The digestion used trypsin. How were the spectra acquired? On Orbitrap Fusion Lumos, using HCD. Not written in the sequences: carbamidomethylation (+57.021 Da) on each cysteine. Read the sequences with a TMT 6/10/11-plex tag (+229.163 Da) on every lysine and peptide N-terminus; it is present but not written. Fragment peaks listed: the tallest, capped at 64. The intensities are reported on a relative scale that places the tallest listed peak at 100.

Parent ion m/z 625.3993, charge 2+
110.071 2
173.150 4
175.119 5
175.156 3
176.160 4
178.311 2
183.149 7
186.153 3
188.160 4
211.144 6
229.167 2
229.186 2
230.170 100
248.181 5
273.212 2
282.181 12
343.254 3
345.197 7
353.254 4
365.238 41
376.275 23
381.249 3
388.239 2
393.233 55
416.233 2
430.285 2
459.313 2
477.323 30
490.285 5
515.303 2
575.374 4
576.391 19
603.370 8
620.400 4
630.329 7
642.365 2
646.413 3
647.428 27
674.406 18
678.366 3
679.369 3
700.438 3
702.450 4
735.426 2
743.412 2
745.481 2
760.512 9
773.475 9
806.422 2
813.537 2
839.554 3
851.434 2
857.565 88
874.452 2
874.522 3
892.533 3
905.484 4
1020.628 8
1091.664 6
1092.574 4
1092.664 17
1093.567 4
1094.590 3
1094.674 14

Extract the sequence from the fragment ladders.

A neutral mass of 1248.784 Da follows from the precursor at m/z 625.3993 with charge 2+.

y series from the C-terminal end, starting value H2O + H+ (19.018):
y1 376.275: +357.257 = K(+229.16)
y2 477.323: +101.048 = T
y3 576.391: +99.068 = V
y4 647.428: +71.037 = A
y5 760.512: +113.084 = L/I
y6 857.565: +97.053 = P
The gap from the last y ion to the whole peptide (MH+) is 392.23, which corresponds to Y with the terminal +229.16

b series read N-terminus first; origin at a proton (1.007):
b1 393.233: +392.226 = Y with the terminal +229.16
b2 490.285: +97.052 = P
b3 603.370: +113.085 = L/I
b4 674.406: +71.036 = A
b5 773.475: +99.069 = V
b6 874.522: +101.047 = T
Step from the final b ion to the whole peptide (MH+ - H2O): 357.26 = K(+229.16)

With a calculated mass of 1248.785 Da, YPLAVTK is the matched peptide. Note that the steps do not separate L from I.

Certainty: near certain, 99%
Peaks accounted for: 183.149 -> internal-PL-CO, 211.144 -> internal-PL, 230.170 -> tag ion, 282.181 -> internal-PLA, 365.238 -> a1, 376.275 -> y1, 381.249 -> internal-PLAV, 393.233 -> b1, 459.313 -> y2-H2O, 477.323 -> y2, 490.285 -> b2, 575.374 -> a3, 576.391 -> y3, 603.370 -> b3, 646.413 -> a4, 647.428 -> y4, 674.406 -> b4, 745.481 -> a5, 760.512 -> y5, 773.475 -> b5, 839.554 -> y6-H2O, 857.565 -> y6, 874.522 -> b6